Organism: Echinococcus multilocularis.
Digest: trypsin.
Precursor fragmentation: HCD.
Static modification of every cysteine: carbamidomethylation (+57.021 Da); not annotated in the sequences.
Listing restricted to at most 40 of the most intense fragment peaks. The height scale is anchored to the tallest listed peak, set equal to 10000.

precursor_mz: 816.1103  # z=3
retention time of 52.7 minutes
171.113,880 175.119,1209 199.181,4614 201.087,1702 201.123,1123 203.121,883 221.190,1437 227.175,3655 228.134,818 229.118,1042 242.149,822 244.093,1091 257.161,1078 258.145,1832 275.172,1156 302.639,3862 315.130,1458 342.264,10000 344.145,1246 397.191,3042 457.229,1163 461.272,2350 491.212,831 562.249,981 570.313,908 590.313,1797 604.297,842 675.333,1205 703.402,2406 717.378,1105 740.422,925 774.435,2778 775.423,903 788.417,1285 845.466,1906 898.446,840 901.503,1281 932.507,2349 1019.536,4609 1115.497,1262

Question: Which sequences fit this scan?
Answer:
1) ILIDDLFAVAENLSSAALESVQK | 99%

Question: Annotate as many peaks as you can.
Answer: int AV at 171.11; a2 at 199.18; int AE at 201.09; int LS at 201.12; b2 at 227.18; int NL at 228.13; int ID at 229.12; int AVA at 242.15; int EN at 244.09; y2-H2O at 257.16; y2-NH3 at 258.15; y2 at 275.17; int AEN at 315.13; int IDD at 344.15; int LIDD at 457.23; y4 at 461.27; int DDLF at 491.21; b5 at 570.31; y5 at 590.31; y6 at 703.40; y7 at 774.44; y8 at 845.47; b8 at 901.50; y9 at 932.51; y10 at 1019.54

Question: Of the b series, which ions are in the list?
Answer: b2, b5 and b8.

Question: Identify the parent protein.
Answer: Integrator complex subunit 9 (EmuJ_001117600, A0A068YMM4), residues 100 to 122.

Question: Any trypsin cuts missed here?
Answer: The peptide contains none.

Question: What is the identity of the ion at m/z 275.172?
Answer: The peak at m/z 275.172 belongs to y2, i.e. the last 2 residues (QK), charge 1+.